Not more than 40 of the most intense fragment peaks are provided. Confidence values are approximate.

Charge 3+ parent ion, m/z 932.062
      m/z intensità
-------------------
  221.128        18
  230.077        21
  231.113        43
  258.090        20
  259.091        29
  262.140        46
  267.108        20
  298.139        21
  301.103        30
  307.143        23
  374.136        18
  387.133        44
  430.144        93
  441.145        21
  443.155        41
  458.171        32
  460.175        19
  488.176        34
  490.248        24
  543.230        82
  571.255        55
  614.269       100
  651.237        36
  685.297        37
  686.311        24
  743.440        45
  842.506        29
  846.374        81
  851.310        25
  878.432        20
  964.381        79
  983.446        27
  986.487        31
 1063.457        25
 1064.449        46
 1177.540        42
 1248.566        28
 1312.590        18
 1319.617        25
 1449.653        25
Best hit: [Gln->pyro-Glu]-QFDNYGEEFTMHDTIGC[Carbamidomethyl]YLDIDK (strong, 90%)
Modified residues: cyclisation to pyroglutamate on the N-terminus and carbamidomethylation on C17
Chemical formula: C123H172N28O43S2
Calculated monoisotopic mass: 2793.1574 Da
Intensity explained: 20%
Cleavages seen: 8 of 22
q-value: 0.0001
Organism: Rattus norvegicus
Annotated peaks:
m/z 262.140: y2
m/z 490.248: y4
m/z 983.446: y8
m/z 1312.590: y11
m/z 1449.653: y12
m/z 374.136: b3
m/z 488.176: b4
m/z 651.237: b5
m/z 1063.457: y18-18(2+)
m/z 231.113: a2

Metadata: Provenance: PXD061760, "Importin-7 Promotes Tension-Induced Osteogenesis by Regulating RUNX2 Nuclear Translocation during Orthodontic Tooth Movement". Sample source (organism): Rattus norvegicus. Sample conditions: material: bone marrow mesenchymal stem cells (lysate); pull-down: IgG control; extract: immunoprecipitate. Protease for the digest: trypsin. Instrument used: Q Exactive. Where isotope peaks gave a fragment's charge, it was converted to its singly charged m/z.